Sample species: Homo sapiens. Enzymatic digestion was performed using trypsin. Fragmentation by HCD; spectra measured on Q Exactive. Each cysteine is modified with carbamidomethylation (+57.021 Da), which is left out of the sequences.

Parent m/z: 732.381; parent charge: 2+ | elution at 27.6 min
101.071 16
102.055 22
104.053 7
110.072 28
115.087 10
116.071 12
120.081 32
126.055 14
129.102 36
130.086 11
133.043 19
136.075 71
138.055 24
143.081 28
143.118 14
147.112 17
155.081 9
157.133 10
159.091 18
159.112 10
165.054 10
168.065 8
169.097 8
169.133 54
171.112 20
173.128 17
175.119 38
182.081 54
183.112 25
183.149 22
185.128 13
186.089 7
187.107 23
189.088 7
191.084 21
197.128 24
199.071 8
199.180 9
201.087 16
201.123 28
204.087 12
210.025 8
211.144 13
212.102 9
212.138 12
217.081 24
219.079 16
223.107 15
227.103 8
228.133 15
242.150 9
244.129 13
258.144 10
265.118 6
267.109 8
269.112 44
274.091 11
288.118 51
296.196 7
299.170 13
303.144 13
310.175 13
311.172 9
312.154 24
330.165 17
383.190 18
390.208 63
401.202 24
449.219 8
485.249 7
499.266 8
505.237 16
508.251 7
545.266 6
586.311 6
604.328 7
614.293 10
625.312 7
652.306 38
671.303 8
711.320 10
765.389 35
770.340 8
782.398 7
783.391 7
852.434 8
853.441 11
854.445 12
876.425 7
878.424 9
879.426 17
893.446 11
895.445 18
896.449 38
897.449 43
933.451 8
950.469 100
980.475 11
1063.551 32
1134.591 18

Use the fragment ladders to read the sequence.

The precursor m/z of 732.381 at charge 2+ translates to a neutral mass of 1462.747 Da.

y ladder from the C-terminus, baseline water + proton = 19.018:
y1 175.119: +156.101 = R
y3 390.208: +215.089 = a gap (could be N + T, or Q + S, in either order)
y4 505.237: +115.029 = D
y5 652.306: +147.069 = F
y6 765.389: +113.083 = L/I
y7 893.446: +128.057 = Q
y8 950.469: +57.023 = G
y9 1063.551: +113.082 = L/I
y10 1134.591: +71.040 = A
How far from the last y ion to MH+? 329.16 = a gap of unknown composition

b ions: N-terminus first, starting mass one proton (1.007):
b2 201.123: +200.116 = a gap (could be L/I + S, or T + V, in either order)
b3 330.165: +129.042 = E
b4 401.202: +71.037 = A

Together the steps give {200.116}EALGQLFD{215.089}R, with each open stretch written as its mass. L is written for L/I.

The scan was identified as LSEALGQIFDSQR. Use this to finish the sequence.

Gap 200.116 -> LS (200.116)
Gap 215.089 -> SQ (215.091)
The peptide's calculated mass is 1462.742 Da.

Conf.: near certain
Annotated peaks:
| m/z | ion |
|---|---|
| 950.469 | y8 |
| 390.208 | y3 |
| 288.118 | int. SEA |
| 652.306 | y5 |
| 175.119 | y1 |
| 765.389 | y6 |
| 120.081 | immonium F |
| 1063.551 | y9 |
| 201.123 | b2 |
| 183.112 | b2-H2O |
| 312.154 | b3-H2O |
| 401.202 | b4 |
| 102.055 | immonium E |
| 1134.591 | y10 |
| 383.190 | b4-H2O |
| 173.128 | a2 |
| 330.165 | b3 |
| 505.237 | y4 |
| 101.071 | immonium Q |
| 299.170 | int. LGQ |
| 893.446 | y7 |
| 242.150 | int. ALG |
| 876.425 | y7-NH3 |